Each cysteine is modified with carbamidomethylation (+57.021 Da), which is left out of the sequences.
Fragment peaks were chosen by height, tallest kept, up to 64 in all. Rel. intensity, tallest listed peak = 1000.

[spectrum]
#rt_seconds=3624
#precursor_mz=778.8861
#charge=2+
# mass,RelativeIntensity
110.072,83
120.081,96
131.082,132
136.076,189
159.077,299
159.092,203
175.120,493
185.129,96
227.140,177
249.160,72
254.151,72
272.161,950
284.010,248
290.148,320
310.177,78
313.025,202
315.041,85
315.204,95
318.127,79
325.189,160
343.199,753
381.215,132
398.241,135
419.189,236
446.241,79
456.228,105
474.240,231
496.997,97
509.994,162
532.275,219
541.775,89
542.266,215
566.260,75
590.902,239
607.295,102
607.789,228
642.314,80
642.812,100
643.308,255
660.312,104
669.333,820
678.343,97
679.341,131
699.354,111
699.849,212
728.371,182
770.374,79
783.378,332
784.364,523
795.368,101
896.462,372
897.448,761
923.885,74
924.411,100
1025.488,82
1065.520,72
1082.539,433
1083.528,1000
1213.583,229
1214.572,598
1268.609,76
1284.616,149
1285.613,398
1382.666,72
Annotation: 1083.528: y8, 272.161: b3, 669.333: y5, 897.448: y7, 343.199: b4, 1214.572: y9, 784.364: y6, 175.120: y1, 1285.613: y10, 290.148: y2, 159.077: b2, 643.308: y10 2+, 419.189: y3, 474.240: b5, 607.789: y9 2+, 532.275: y4, 542.266: y8 2+, 699.849: y11 2+, 159.092: imm(W), 325.189: b4-H2O, 131.082: a2, 456.228: b5-H2O, 660.312: b6, 185.129: int(AL), 315.204: a4, 110.072: imm(H), 1025.488: b9, 642.314: b6-H2O, 318.127: int(MW), 770.374: precursor-NH3 2+, 1065.520: y8-H2O, 1382.666: b12, 254.151: b3-H2O
Assignment: SALAMWLN(deam)HLEDR
Estimated confidence: 0.99
Next best: none close
PTMs: deamidation on N8
Formula: C68H105N19O21S
Monoisotopic mass: 1555.7453 Da
Matched intensity: 68%
Organism: Homo sapiens
Observed mass: 1555.758 Da

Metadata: Organism: Homo sapiens. The protease used was trypsin. Peptides were fragmented with HCD.